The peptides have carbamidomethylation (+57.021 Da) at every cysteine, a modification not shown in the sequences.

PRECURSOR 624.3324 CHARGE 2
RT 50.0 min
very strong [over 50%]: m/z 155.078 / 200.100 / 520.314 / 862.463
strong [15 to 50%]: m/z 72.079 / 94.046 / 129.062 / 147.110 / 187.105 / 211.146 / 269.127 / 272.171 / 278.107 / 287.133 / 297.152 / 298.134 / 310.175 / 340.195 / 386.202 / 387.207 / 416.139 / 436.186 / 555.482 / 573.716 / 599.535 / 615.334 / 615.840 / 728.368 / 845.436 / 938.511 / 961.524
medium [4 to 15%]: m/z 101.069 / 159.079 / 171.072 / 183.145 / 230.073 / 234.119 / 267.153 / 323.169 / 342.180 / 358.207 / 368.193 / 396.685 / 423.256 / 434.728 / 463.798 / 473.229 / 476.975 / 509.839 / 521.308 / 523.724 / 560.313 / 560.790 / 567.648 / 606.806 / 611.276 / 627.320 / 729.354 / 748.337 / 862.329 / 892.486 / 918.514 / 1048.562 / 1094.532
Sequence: AGASVNN(deam)IPLYK
Confidence: tentative
Alternatives: AGASVN(deam)NIPLYK (speculative)
Same sequence; the site is what is uncertain.
Protein match: phosphopyruvate hydratase (L484_003561, W9RDF9)
Position in protein: 126-137
Peaks accounted for, assuming the first:
- 72.08: V immonium
- 101.07: a2
- 147.11: y1
- 200.10: b3
- 269.13: b4-H2O
- 287.13: b4
- 310.18: y2
- 358.21: a5
- 368.19: b5-H2O
- 386.20: b5
- 423.26: y3
- 520.31: y4
- 560.31: y10 2+
- 615.33: precursor-H2O 2+
- 728.37: b8
- 845.44: y7-NH3
- 862.46: y7
- 938.51: b10
- 961.52: y8
- 1048.56: y9

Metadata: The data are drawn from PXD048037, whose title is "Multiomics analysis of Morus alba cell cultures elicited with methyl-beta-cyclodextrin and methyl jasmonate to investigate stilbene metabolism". Sample from Morus alba. Recorded for this sample: material: suspension culture cells; extract: total protein, phenol extraction, tryptic digest. Proteolysis was carried out with trypsin. Instrument: 6550 iFunnel Q-TOF LC/MS (fragmentation by CID).